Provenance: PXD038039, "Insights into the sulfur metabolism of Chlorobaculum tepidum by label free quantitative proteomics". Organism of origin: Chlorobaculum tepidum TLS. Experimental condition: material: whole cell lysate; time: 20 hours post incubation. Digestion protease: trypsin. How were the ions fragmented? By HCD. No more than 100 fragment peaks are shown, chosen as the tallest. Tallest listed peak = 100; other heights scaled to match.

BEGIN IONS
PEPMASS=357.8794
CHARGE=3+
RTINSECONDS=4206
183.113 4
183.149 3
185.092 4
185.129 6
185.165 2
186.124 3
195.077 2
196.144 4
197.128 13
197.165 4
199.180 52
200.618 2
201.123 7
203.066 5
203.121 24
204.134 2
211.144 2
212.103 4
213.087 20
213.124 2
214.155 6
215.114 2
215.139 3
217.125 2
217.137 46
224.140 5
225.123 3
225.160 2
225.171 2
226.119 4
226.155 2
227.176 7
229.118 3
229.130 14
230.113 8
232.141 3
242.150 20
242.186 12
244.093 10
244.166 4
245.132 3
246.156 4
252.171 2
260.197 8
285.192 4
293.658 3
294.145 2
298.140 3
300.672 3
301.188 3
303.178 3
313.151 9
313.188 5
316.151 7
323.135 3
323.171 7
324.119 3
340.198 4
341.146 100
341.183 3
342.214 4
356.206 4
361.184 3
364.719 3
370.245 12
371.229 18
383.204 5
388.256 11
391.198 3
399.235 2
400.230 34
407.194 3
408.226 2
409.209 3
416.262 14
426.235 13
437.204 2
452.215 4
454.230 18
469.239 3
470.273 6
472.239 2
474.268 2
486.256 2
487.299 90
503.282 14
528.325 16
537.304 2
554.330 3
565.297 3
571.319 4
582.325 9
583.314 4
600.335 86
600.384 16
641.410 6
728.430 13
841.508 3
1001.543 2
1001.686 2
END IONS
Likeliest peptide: VMLKPDQIK
Estimated confidence: 99%
Alternatives: none
Calculated mass: 1070.6158 Da; Precursor mass error: +0.5 ppm; Protein's organism: Chlorobaculum tepidum; Measured neutral mass: 1070.616 Da
Fragment matches: 260.197 (y2); 388.256 (y3); 503.282 (y4); 600.335 (y5); 300.672 (y5^2); 728.430 (y6); 364.719 (y6^2); 841.508 (y7); 242.186 (y2-H2O); 370.245 (y3-H2O); 371.229 (y3-NH3); 486.256 (y4-NH3); 582.325 (y5-H2O); 583.314 (y5-NH3); 356.206 (y6-NH3^2); 203.121 (a2); 341.146 (int(PDQ)); 341.183 (int(KPD)); 454.230 (int(PDQI)); 469.239 (int(KPDQ))
Likely interfering peptide: LSDLIKPAGR (3+, m/z 357.22): 201.123 (b2); 232.141 (y2); 303.178 (y3); 316.151 (b3); 400.230 (y4); 528.325 (y5); 641.410 (y6)